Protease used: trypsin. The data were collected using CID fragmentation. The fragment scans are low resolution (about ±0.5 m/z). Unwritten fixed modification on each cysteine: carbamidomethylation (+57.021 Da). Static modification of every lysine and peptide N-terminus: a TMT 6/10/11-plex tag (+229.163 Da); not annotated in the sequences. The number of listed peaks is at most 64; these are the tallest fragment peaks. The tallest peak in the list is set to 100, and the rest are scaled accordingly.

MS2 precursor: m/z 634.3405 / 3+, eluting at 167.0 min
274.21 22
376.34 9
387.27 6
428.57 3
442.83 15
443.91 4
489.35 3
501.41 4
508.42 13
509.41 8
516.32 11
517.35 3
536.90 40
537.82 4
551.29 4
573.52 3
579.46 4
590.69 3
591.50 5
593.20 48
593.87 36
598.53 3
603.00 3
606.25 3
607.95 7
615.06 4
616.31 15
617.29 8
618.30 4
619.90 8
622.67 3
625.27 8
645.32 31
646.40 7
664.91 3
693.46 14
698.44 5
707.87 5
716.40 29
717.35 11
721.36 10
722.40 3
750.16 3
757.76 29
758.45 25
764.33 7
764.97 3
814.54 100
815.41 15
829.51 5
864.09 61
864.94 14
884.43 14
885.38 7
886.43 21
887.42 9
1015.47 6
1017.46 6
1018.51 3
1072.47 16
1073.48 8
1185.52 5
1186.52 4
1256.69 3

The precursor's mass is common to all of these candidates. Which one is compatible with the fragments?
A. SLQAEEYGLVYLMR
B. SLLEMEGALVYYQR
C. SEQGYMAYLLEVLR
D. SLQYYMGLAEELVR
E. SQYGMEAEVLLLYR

D: SLQYYMGLAEELVR.

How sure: high, 99%
Marked peaks: 274.21 is y2+, 387.27 is y3+, 442.83 is b5++, 508.42 is b6++, 516.32 is y4+, 517.35 is y4+ M+1, 536.90 is b7++, 590.69 is y10++, 593.20 is b8++, 619.90 is b9-H2O++, 645.32 is y5+, 646.40 is y5+ M+1, 693.46 is b10++, 698.44 is y6-H2O+, 716.40 is y6+, 717.35 is y6+ M+1, 721.36 is b4+, 722.40 is b4+ M+1, 757.76 is b11++, 814.54 is b12++, 829.51 is y7+, 864.09 is b13++, 884.43 is b5+, 885.38 is b5+ M+1, 886.43 is y8+, 887.42 is y8+ M+1, 1015.47 is b6+, 1017.46 is y9+, 1018.51 is y9+ M+1, 1072.47 is b7+, 1073.48 is b7+ M+1, 1185.52 is b8+, 1186.52 is b8+ M+1, 1256.69 is b9+